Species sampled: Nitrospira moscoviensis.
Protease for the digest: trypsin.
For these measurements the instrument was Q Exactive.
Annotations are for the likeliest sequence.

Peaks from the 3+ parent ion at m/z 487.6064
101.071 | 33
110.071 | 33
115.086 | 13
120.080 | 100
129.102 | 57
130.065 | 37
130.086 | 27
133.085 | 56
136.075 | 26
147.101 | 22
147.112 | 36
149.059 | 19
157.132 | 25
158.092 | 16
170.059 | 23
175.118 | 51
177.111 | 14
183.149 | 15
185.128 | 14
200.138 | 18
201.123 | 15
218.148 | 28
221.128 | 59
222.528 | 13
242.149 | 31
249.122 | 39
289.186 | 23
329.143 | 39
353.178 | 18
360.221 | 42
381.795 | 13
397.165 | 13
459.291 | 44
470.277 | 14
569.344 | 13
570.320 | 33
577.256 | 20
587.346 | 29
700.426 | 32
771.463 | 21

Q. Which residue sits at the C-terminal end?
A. Lysine, i.e. K.

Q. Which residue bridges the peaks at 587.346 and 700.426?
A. The residue matching the gap of 113.080 is leucine or isoleucine (L/I), residue mass 113.084.

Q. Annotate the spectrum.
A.
120.080 → imm. F
221.128 → a2
129.102 → y1-H2O
459.291 → y5
360.221 → y4
329.143 → int. VND
249.122 → b2
147.112 → y1
101.071 → imm. Q
570.320 → y6-NH3
700.426 → y7
242.149 → int. LQ
587.346 → y6
218.148 → y2
130.086 → y1-NH3
157.132 → int. LA-CO
289.186 → y3
771.463 → y8
577.256 → b5
200.138 → y2-H2O
201.123 → y2-NH3
185.128 → int. LA

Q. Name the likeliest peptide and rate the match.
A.
* TFVNDLALQVAAAK 0.99

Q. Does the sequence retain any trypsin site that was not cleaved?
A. No missed cleavages.

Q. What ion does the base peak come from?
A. m/z 120.080 is labelled imm. F, which refers to the immonium ion of phenylalanine.

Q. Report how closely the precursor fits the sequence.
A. The m/z should be 487.6084 in theory, so the error is -4.2 ppm.

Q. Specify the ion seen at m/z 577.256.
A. mz=577.256; ion=b5; description=the first 5 residues (TFVND), charge 1+